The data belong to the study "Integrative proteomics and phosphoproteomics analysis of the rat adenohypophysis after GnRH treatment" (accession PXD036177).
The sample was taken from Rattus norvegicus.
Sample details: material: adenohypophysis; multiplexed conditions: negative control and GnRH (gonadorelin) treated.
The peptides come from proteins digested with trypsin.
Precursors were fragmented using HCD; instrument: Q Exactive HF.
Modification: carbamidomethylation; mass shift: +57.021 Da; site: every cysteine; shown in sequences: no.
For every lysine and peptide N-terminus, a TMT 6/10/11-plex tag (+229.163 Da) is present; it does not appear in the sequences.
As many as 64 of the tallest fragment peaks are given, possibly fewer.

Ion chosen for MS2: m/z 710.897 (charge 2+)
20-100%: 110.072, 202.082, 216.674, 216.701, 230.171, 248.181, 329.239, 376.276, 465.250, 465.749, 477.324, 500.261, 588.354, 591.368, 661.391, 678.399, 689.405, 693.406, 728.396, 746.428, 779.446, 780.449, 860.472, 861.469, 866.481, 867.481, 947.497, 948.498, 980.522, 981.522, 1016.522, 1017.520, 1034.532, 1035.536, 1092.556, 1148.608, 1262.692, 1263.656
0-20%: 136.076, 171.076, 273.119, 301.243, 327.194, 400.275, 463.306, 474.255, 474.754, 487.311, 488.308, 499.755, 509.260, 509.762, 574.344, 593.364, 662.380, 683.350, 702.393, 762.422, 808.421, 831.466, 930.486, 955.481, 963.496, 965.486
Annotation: 376.28 (y1 +K) | 463.31 (y2 +S) | 693.41 (y4 +TE) | 808.42 (y5 +D) | 955.48 (y6 +F) | 1092.56 (y7 +H) | 329.24 (b1 +V) | 728.40 (b4 +HFD) | 574.34 (y3-H2O) | 301.24 (a1) | 702.39 (precursor-NH3^2) | 110.07 (immonium H) | 230.17 (tag ion)
Rank 1: VHFDTESK (0.99)
Molecular formula: C58[13C]8H103N13[15N]2O19 | Theoretical neutral mass: 1419.7764 Da | Intensity explained: 22% | Backbone bonds with an ion: 6 of 7 | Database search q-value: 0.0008 | Protein match: Elongation factor G, mitochondrial (Gfm1, Q07803) | Measured neutral mass: 1419.779 Da | Stretches of unproven order: T5-E6
Another precursor seems to contribute: GLSTTGNSSLNSTSNTK (3+), giving 400.28 (b2) | 477.32 (y2) | 487.31 (b3) | 588.35 (b4) | 591.37 (y3) | 678.40 (y4) | 689.41 (b5) | 746.43 (b6) | 779.45 (y5) | 860.47 (b7) | 866.48 (y6) | 947.50 (b8) | 980.52 (y7) | 1034.53 (b9)